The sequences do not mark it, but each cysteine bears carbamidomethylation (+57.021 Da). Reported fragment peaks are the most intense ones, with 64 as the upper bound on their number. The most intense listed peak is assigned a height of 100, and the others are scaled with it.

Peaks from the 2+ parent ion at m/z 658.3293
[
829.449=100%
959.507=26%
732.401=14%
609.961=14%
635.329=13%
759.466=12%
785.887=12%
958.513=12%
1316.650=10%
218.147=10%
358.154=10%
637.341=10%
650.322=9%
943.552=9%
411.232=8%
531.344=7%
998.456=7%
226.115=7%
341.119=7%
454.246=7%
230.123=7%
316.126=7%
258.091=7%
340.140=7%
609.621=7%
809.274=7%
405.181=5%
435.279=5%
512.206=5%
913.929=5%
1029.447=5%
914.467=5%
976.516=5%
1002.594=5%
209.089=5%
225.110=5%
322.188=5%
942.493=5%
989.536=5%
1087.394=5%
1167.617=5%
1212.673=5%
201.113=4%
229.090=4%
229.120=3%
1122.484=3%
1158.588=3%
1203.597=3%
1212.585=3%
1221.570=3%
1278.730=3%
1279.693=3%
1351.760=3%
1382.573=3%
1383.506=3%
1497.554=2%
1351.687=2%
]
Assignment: NGWEPPAELFR [99%]
Elemental formula: C61H86N16O17
Explained intensity: 34%
Bond coverage: 5 of 10
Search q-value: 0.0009
Observed mass: 1314.644 Da
Residues the ladder does not order: N1-W3, P6-E8, F10-R11
Peak labels:
[
829.449=100% y7
959.507=26% ?
732.401=14% y6
609.961=14% ?
635.329=13% ?
759.466=12% ?
785.887=12% ?
958.513=12% y8
1316.650=10% ?
218.147=10% ?
358.154=10% b3
637.341=10% ?
650.322=9% ?
943.552=9% ?
411.232=8% ?
531.344=7% ?
998.456=7% ?
226.115=7% ?
341.119=7% b3-NH3
454.246=7% ?
230.123=7% ?
316.126=7% ?
258.091=7% ?
340.140=7% b3-H2O
609.621=7% ?
809.274=7% ?
405.181=5% ?
435.279=5% y3
512.206=5% ?
913.929=5% ?
1029.447=5% ?
914.467=5% ?
976.516=5% ?
1002.594=5% ?
209.089=5% ?
225.110=5% ?
322.188=5% y2
942.493=5% ?
989.536=5% ?
1087.394=5% ?
1167.617=5% ?
1212.673=5% ?
201.113=4% ?
229.090=4% ?
229.120=3% ?
1122.484=3% ?
1158.588=3% ?
1203.597=3% ?
1212.585=3% ?
1221.570=3% ?
1278.730=3% ?
1279.693=3% ?
1351.760=3% ?
1382.573=3% ?
1383.506=3% ?
1497.554=2% ?
1351.687=2% ?
]

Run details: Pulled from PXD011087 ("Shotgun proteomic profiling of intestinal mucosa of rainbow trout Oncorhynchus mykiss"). Organism: Oncorhynchus mykiss. Rainbow trout were bath-exposed to Yersinia ruckeri biotype 1 (CSF007-82) or biotype 2 (A7959-11), or mock-exposed to sterile broth, and the posterior intestinal mucosa was sampled to profile proteome changes. Pools of three fish form three biological replicates per group; these runs are the information-dependent acquisition runs at 3 days post exposure. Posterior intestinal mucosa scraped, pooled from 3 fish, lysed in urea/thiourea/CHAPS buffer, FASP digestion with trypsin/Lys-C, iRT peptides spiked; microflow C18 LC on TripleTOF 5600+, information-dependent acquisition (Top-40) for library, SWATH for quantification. Sample details: material: posterior intestinal mucosa; treatment: Yersinia ruckeri biotype 2 (A7959-11) bath exposure; time: 3 days post exposure; extract: FASP tryptic digest. The sample was digested using trypsin. Source instrument: TripleTOF 5600.